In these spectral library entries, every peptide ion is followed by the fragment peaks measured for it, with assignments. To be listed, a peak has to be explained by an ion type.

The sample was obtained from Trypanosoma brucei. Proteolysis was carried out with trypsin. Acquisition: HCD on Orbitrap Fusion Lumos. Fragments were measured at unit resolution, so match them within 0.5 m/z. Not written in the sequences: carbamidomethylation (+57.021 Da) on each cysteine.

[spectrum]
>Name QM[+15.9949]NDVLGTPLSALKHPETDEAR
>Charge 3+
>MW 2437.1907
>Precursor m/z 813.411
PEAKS
m/z 175.17 | rel 19 | assignment y1
m/z 246.20 | rel 31 | assignment y2
m/z 259.11 | rel 24 | assignment b2-NH3
m/z 373.18 | rel 18 | assignment b3-NH3
m/z 375.24 | rel 26 | assignment y3
m/z 487.23 | rel 17 | assignment b4-H2O
m/z 488.18 | rel 65 | assignment b4-NH3
m/z 489.15 | rel 17 | assignment b4-NH3+i
m/z 677.44 | rel 11 | assignment y12^2
m/z 782.63 | rel 54 | assignment y14^2
m/z 807.65 | rel 14 | assignment p-H2O^3
m/z 817.45 | rel 100 | assignment y7
m/z 818.43 | rel 38 | assignment y7+i
m/z 861.68 | rel 33 | assignment y16^2
m/z 918.21 | rel 28 | assignment y17^2
m/z 954.52 | rel 67 | assignment y8
m/z 955.49 | rel 37 | assignment y8+i
m/z 1082.62 | rel 32 | assignment y9
m/z 1083.60 | rel 15 | assignment y9+i
m/z 1195.60 | rel 14 | assignment y10
m/z 1266.74 | rel 13 | assignment y11
m/z 1353.74 | rel 16 | assignment y12
m/z 1563.86 | rel 13 | assignment y14
m/z 1564.87 | rel 11 | assignment y14+i
Reliability: 0.99

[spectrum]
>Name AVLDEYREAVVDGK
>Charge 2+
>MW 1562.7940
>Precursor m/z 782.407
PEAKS
m/z 136.03 | rel 18 | assignment immonium Y
m/z 143.14 | rel 35 | assignment a2
m/z 147.07 | rel 35 | assignment y1
m/z 171.13 | rel 32 | assignment b2
m/z 187.16 | rel 26 | assignment y2-NH3
m/z 204.14 | rel 100 | assignment y2
m/z 319.25 | rel 43 | assignment y3
m/z 371.31 | rel 13 | assignment a4
m/z 418.31 | rel 19 | assignment y4
m/z 583.37 | rel 14 | assignment y10^2
m/z 588.32 | rel 16 | assignment y6
m/z 773.42 | rel 17 | assignment p-H2O^2
m/z 976.49 | rel 15 | assignment b8
m/z 1036.62 | rel 13 | assignment y9
m/z 1047.68 | rel 22 | assignment b9
m/z 1146.70 | rel 47 | assignment b10
m/z 1217.80 | rel 15 | assignment a11
m/z 1245.79 | rel 24 | assignment b11
m/z 1280.73 | rel 24 | assignment y11
m/z 1281.76 | rel 14 | assignment y11+i
m/z 1360.82 | rel 70 | assignment b12
m/z 1361.82 | rel 42 | assignment b12+i
m/z 1393.80 | rel 28 | assignment y12
m/z 1417.83 | rel 19 | assignment b13
Reliability: 0.99

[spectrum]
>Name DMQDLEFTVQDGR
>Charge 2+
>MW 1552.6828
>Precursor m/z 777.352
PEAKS
m/z 175.09 | rel 28 | assignment y1
m/z 219.11 | rel 47 | assignment a2
m/z 229.14 | rel 20 | assignment b2-H2O
m/z 232.14 | rel 63 | assignment y2
m/z 247.07 | rel 29 | assignment b2
m/z 347.20 | rel 17 | assignment y3 or a3
m/z 357.18 | rel 21 | assignment b3-H2O
m/z 375.19 | rel 23 | assignment b3
m/z 472.21 | rel 11 | assignment b4-H2O
m/z 475.31 | rel 33 | assignment y4
m/z 490.23 | rel 31 | assignment b4
m/z 574.33 | rel 28 | assignment y5
m/z 603.30 | rel 13 | assignment b5
m/z 675.46 | rel 55 | assignment y6
m/z 676.53 | rel 12 | assignment y6+i
m/z 732.37 | rel 11 | assignment b6
m/z 822.50 | rel 100 | assignment y7
m/z 823.46 | rel 29 | assignment y7+i
m/z 933.52 | rel 16 | assignment y8-H2O
m/z 951.55 | rel 86 | assignment y8
m/z 952.50 | rel 35 | assignment y8+i
m/z 1064.62 | rel 46 | assignment y9
m/z 1065.59 | rel 17 | assignment y9+i
m/z 1179.64 | rel 64 | assignment y10
m/z 1180.65 | rel 31 | assignment y10+i
m/z 1290.65 | rel 13 | assignment y11-NH3
m/z 1307.71 | rel 14 | assignment y11
Reliability: 0.99

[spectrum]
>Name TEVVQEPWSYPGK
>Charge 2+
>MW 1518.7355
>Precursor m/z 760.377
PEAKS
m/z 129.15 | rel 5 | assignment y1-H2O
m/z 147.17 | rel 7 | assignment y1
m/z 159.10 | rel 5 | assignment immonium W
m/z 203.18 | rel 37 | assignment a2
m/z 204.23 | rel 13 | assignment y2
m/z 231.16 | rel 100 | assignment b2
m/z 283.27 | rel 5 | assignment y3-H2O
m/z 284.22 | rel 12 | assignment y3-NH3
m/z 301.26 | rel 65 | assignment y3
m/z 312.22 | rel 5 | assignment b3-H2O
m/z 330.21 | rel 43 | assignment b3
m/z 401.29 | rel 3 | assignment a4
m/z 417.86 | rel 4 | assignment y7^2
m/z 429.27 | rel 6 | assignment b4
m/z 446.25 | rel 3 | assignment y4-H2O
m/z 464.26 | rel 21 | assignment y4
m/z 465.24 | rel 4 | assignment y4+i
m/z 534.30 | rel 8 | assignment y5-NH3
m/z 551.31 | rel 12 | assignment y5
m/z 737.36 | rel 5 | assignment y6
m/z 834.51 | rel 40 | assignment y7
m/z 835.48 | rel 14 | assignment y7+i
m/z 945.52 | rel 6 | assignment y8-H2O
m/z 963.53 | rel 9 | assignment y8
m/z 964.48 | rel 4 | assignment y8+i
m/z 1073.61 | rel 4 | assignment y9-H2O
m/z 1074.59 | rel 10 | assignment y9-NH3
m/z 1075.57 | rel 4 | assignment y9-NH3+i
m/z 1091.60 | rel 9 | assignment y9
m/z 1092.59 | rel 4 | assignment y9+i
m/z 1190.69 | rel 10 | assignment y10
m/z 1289.73 | rel 3 | assignment y11
Reliability: 0.99

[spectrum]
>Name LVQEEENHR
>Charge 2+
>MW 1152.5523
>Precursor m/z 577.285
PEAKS
m/z 110.04 | rel 6 | assignment immonium H
m/z 158.12 | rel 7 | assignment y1-NH3
m/z 175.15 | rel 32 | assignment y1
m/z 185.20 | rel 100 | assignment a2
m/z 213.21 | rel 23 | assignment b2
m/z 312.21 | rel 17 | assignment y2
m/z 341.23 | rel 10 | assignment b3
m/z 409.18 | rel 6 | assignment y3-NH3
m/z 426.26 | rel 18 | assignment y3
m/z 471.22 | rel 13 | assignment y7^2
m/z 520.94 | rel 12 | assignment y8^2
m/z 555.24 | rel 23 | assignment y4
m/z 556.24 | rel 8 | assignment y4+i
m/z 667.40 | rel 6 | assignment y5-NH3
m/z 684.38 | rel 39 | assignment y5
m/z 685.34 | rel 12 | assignment y5+i
m/z 795.45 | rel 9 | assignment y6-H2O
m/z 813.43 | rel 69 | assignment y6
m/z 814.37 | rel 21 | assignment y6+i
m/z 923.48 | rel 22 | assignment y7-H2O
m/z 924.47 | rel 40 | assignment y7-NH3
m/z 925.42 | rel 15 | assignment y7-NH3+i
m/z 941.54 | rel 89 | assignment y7
m/z 942.48 | rel 42 | assignment y7+i
m/z 1040.59 | rel 10 | assignment y8
m/z 1041.60 | rel 6 | assignment y8+i
Reliability: 0.99

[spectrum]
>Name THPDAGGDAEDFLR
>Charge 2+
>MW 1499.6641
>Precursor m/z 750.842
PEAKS
m/z 157.14 | rel 10 | assignment y1-H2O
m/z 158.08 | rel 14 | assignment y1-NH3
m/z 175.15 | rel 43 | assignment y1
m/z 211.12 | rel 16 | assignment a2
m/z 221.13 | rel 11 | assignment b2-H2O
m/z 239.16 | rel 78 | assignment b2
m/z 288.19 | rel 10 | assignment y2
m/z 435.27 | rel 23 | assignment y3
m/z 550.32 | rel 12 | assignment y4
m/z 979.47 | rel 13 | assignment y9
m/z 980.57 | rel 9 | assignment y9+i
m/z 1050.50 | rel 38 | assignment y10
m/z 1051.48 | rel 16 | assignment y10+i
m/z 1165.54 | rel 14 | assignment y11
m/z 1166.57 | rel 10 | assignment y11+i
m/z 1262.60 | rel 100 | assignment y12
m/z 1263.62 | rel 55 | assignment y12+i
Reliability: 0.99